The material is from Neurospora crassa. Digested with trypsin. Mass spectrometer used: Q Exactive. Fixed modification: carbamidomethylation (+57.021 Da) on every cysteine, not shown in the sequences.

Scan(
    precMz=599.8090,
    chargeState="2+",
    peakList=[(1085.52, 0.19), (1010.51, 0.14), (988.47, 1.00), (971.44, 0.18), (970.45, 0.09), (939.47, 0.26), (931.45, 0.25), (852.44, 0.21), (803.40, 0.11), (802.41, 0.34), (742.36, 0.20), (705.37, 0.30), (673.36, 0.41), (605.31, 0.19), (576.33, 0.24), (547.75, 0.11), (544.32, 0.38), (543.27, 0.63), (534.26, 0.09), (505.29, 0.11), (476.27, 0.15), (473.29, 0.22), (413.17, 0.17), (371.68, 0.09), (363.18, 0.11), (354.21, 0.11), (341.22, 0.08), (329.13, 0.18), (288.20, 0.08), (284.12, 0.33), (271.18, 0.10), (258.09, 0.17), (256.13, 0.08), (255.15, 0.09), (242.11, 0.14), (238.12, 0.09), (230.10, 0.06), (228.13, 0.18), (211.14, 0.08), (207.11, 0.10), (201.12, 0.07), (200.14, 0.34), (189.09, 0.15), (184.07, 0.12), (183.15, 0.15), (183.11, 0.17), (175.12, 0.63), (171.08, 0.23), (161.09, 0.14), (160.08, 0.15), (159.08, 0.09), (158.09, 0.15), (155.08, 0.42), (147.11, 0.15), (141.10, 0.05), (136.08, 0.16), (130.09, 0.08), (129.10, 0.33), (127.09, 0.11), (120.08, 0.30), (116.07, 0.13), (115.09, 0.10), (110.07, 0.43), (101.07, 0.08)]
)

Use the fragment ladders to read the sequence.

Precursor at m/z 599.8090 and 2+, hence neutral mass 1197.603 Da.

y ladder as read from the C-terminus, with water plus a proton (19.018) as the base:
y1 175.12: +156.10 = R
y2 288.20: +113.08 = L/I
y4 473.29: +185.09 = a gap consistent with A + N, or G + Q
y5 544.32: +71.03 = A
y6 673.36: +129.04 = E
y7 802.41: +129.05 = E
y8 931.45: +129.04 = E
y9 988.47: +57.02 = G
y10 1085.52: +97.05 = P
The gap from the last y ion to the whole peptide (MH+) is 113.09, which corresponds to L/I

These singly charged ions give only part of the sequence: LPGEEEA[185.09 Da]LR. Mass does not tell L from I, so L stands for either.

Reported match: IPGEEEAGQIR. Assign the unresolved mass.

Gap 185.09 -> GQ (185.080)
Whole peptide: calculated 1197.599 Da, measured 1197.603.

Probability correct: 0.99
Peak assignments: 101.07 = imm. Q | 158.09 = y1-NH3 | 175.12 = y1 | 183.15 = a2 | 211.14 = b2 | 271.18 = y2-NH3 | 284.12 = internal PGE | 288.20 = y2 | 413.17 = internal PGEE | 473.29 = y4 | 534.26 = y10-H2O 2+ | 543.27 = y10 2+ | 544.32 = y5 | 673.36 = y6 | 802.41 = y7 | 931.45 = y8 | 971.44 = y9-NH3 | 988.47 = y9 | 1085.52 = y10